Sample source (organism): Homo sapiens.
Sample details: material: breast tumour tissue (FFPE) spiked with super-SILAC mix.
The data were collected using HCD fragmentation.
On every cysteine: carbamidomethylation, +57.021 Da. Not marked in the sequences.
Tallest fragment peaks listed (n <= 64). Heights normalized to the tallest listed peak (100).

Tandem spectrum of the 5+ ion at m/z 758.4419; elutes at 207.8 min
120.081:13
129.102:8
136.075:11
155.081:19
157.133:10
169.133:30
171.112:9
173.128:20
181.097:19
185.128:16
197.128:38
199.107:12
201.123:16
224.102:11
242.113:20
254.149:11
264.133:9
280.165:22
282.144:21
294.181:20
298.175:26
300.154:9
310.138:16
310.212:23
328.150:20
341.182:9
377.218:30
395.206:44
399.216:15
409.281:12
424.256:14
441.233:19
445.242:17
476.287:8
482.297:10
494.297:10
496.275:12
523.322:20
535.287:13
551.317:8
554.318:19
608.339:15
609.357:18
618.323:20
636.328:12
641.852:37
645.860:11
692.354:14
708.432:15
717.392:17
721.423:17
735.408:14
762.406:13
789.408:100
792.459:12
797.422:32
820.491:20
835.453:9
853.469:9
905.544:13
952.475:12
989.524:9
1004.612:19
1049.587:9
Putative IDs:
1. LAPVTPGVGLVPTEILPTTPVIVPGSPPVTVPGSTATQK, fairly confident
Elemental formula: C174H291N41O52; Mass error: +9.1 ppm; Explained intensity: 59%; Neutral mass: 3787.173 Da; Residues the ladder does not order: L1-A2, P3-T5, P6-G9, P12-V23, P24-S26, P27-V29, T30-V31, G33-K39
Fragment assignments: 789.408 y8, 395.206 y8++, 641.852 y13++, 298.175 internal-PVT, 310.212 internal-LVP, 280.165 internal-PVT-H2O, 282.144 internal-SPP, 294.181 internal-PPV, 328.150 internal-PTE, 523.322 internal-PGVGLV, 242.113 internal-PGS, 554.318 internal-PTEIL, 441.233 internal-PTEI, 1004.612 b11, 609.357 internal-PTTPVI, 310.138 internal-PTE-H2O, 185.128 b2, 424.256 internal-PGVGL, 692.354 y7, 762.406 y16++, 905.544 b10, 535.287 internal-PGSPPV, 496.275 internal-PTTPV, 409.281 internal-PVIV, 792.459 b9, 254.149 internal-PGV, 224.102 internal-PGS-H2O, 494.297 internal-PPVTV, 482.297 b5, 157.133 a2, 989.524 y10, 341.182 internal-VPGS, 300.154 internal-PTT, 264.133 internal-SPP-H2O, 551.317 internal-PVTPGV, 129.102 y1-H2O